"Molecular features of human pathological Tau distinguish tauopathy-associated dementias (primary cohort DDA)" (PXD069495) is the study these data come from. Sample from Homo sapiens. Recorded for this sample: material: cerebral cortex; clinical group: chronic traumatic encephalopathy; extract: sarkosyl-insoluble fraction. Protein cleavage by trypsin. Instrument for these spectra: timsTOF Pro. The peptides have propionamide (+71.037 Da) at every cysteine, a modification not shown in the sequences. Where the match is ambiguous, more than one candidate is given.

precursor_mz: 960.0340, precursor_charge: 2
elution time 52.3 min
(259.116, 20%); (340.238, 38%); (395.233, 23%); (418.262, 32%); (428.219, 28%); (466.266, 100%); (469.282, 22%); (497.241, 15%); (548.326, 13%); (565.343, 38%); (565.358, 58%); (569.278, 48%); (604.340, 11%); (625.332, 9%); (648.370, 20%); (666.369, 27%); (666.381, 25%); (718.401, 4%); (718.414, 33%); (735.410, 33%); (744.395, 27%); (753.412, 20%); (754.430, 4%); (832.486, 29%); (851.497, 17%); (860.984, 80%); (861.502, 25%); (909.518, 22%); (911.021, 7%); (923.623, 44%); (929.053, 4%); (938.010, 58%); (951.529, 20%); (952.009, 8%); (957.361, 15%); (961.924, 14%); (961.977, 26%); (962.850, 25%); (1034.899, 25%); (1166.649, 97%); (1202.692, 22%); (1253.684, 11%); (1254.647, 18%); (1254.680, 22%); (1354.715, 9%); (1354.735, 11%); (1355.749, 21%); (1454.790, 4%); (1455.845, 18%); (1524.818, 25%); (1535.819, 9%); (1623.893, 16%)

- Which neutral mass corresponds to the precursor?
  In daltons, 1918.053, from (m/z − 1.00728) × 2.

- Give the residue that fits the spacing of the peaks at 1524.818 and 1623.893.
  A gap of 99.075 fits valine (V), residue mass 99.068.

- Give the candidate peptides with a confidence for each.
  TPPVAVTSPITHTAQSALK
Confidence: 99%

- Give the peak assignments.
  m/z 418.262: y4
m/z 718.414: y7
m/z 1166.649: y11
m/z 1253.684: y12
m/z 1354.735: y13
m/z 1524.818: y15
m/z 1623.893: y16
m/z 860.984: y17++
m/z 909.518: y18++
m/z 395.233: b4
m/z 466.266: b5
m/z 565.343: b6
m/z 666.381: b7
m/z 753.412: b8
m/z 718.401: y14-H2O++
m/z 648.370: b7-H2O
m/z 735.410: b8-H2O
m/z 1355.749: b14-H2O
m/z 951.529: prec-NH3++

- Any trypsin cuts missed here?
  None present.